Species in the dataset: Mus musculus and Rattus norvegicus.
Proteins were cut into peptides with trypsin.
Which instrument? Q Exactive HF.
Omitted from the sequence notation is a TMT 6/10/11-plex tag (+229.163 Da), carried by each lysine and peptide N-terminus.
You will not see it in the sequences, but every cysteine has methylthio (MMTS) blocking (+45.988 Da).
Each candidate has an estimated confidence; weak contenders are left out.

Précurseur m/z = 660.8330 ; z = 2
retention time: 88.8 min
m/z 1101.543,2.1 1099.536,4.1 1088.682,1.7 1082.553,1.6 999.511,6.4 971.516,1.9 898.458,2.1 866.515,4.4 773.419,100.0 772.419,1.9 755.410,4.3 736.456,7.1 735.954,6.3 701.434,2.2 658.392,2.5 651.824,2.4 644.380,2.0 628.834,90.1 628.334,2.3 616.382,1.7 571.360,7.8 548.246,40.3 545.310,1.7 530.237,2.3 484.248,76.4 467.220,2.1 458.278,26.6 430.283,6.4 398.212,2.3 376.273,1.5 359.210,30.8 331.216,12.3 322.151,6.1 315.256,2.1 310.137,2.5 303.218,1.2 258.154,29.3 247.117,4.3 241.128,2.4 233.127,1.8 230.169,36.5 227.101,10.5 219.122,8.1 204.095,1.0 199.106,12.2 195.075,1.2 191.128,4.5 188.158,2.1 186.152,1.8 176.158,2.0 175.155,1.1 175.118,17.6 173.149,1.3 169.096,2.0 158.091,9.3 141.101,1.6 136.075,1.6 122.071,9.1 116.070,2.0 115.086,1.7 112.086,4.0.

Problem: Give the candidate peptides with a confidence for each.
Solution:
* EVLSDPEM(ox)R, 0.99

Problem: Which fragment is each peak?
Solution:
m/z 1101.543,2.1[none] 1099.536,4.1[none] 1088.682,1.7[none] 1082.553,1.6[b8-CH4SO] 999.511,6.4[b7] 971.516,1.9[a7] 898.458,2.1[y8-CH4SO] 866.515,4.4[none] 773.419,100.0[b5] 772.419,1.9[none] 755.410,4.3[b5-H2O] 736.456,7.1[none] 735.954,6.3[none] 701.434,2.2[none] 658.392,2.5[b4] 651.824,2.4[p-H2O²⁺] 644.380,2.0[none] 628.834,90.1[p-CH4SO²⁺] 628.334,2.3[none] 616.382,1.7[none] 571.360,7.8[b3] 548.246,40.3[y4] 545.310,1.7[none] 530.237,2.3[y4-H2O] 484.248,76.4[y4-CH4SO] 467.220,2.1[none] 458.278,26.6[b2] 430.283,6.4[a2] 398.212,2.3[none] 376.273,1.5[none] 359.210,30.8[b1] 331.216,12.3[a1] 322.151,6.1[y2] 315.256,2.1[none] 310.137,2.5[none] 303.218,1.2[none] 258.154,29.3[y2-CH4SO] 247.117,4.3[none] 241.128,2.4[none] 233.127,1.8[none] 230.169,36.5[intact tag] 227.101,10.5[internal PE] 219.122,8.1[none] 204.095,1.0[none] 199.106,12.2[internal PE-CO] 195.075,1.2[none] 191.128,4.5[none] 188.158,2.1[none] 186.152,1.8[none] 176.158,2.0[none] 175.155,1.1[none] 175.118,17.6[y1] 173.149,1.3[none] 169.096,2.0[none] 158.091,9.3[y1-NH3] 141.101,1.6[none] 136.075,1.6[none] 122.071,9.1[none] 116.070,2.0[none] 115.086,1.7[none] 112.086,4.0[imm R-NH3].